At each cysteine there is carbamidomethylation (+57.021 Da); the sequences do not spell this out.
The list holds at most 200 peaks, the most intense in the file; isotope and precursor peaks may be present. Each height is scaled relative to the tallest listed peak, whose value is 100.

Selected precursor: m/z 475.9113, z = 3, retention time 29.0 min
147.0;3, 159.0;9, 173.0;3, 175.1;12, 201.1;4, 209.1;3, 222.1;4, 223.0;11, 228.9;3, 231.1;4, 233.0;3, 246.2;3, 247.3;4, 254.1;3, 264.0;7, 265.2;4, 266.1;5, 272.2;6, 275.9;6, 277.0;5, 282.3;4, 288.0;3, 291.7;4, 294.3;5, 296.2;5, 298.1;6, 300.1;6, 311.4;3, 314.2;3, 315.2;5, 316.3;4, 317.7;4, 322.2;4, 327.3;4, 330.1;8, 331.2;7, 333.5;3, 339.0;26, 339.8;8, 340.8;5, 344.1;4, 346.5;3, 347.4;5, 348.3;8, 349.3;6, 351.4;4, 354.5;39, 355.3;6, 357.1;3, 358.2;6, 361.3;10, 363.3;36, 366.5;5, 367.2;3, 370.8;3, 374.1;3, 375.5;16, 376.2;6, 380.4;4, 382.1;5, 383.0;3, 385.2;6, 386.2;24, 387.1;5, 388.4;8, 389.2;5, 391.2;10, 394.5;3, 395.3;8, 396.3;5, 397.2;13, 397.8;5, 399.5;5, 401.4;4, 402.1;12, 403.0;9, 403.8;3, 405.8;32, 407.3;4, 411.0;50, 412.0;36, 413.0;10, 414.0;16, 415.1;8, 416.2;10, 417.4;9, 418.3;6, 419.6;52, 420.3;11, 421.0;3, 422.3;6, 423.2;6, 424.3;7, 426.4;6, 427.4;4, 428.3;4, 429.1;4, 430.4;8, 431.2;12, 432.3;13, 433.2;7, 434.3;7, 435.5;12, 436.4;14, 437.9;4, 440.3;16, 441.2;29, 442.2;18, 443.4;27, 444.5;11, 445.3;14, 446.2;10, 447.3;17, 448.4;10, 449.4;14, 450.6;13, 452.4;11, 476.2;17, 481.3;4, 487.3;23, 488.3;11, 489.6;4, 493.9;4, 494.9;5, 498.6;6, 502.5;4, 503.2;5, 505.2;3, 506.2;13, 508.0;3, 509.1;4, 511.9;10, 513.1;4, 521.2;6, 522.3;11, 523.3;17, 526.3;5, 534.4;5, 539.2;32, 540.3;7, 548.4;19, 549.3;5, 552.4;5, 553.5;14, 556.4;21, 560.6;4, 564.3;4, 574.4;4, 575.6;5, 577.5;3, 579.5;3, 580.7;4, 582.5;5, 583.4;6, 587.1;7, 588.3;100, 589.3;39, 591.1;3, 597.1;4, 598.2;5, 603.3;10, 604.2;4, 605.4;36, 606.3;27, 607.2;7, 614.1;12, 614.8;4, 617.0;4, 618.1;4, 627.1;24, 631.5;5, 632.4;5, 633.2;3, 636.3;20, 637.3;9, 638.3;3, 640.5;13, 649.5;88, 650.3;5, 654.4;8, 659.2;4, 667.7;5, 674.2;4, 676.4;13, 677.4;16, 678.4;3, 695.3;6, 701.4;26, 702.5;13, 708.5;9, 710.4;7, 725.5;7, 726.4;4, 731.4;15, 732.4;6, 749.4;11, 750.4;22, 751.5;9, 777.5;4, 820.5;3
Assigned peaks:
175.1	y1 +R
386.2	y3 +PN
487.3	y4 +T
588.3	y5 +T
701.4	y6 +I
548.4	y9++ +AHW
649.5	y11++ +SD
402.1	b4
539.2	b5 +H
363.3	b6++ +W
419.6	b7++ +I
522.3	b5-NH3
411.0	b7-H2O++
159.0	imm. W
387.1	y3 isotope
540.3	b5 isotope
589.3	y5 isotope
702.5	y6 isotope
Rank 1: KSDAHWITTPNR
Est. probability: 0.99
Modified residues: none
Chemical formula: C62H96N20O19
Calculated mass: 1424.7161 Da
Matched intensity: 28%
Bonds covered: 9 of 11
Measured neutral mass: 1424.712 Da

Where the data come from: The study covers Mus musculus and Rattus norvegicus. Sample conditions: material: brain membrane fraction; genotype: HA-NLGN1 knock-in; treatment: affinity purification with anti-HA-NLGN1; method: Orbitrap Elite, CID top10. The proteins had been digested by trypsin. The fragmentation method was CID. Fragment m/z values are accurate only to about 0.5.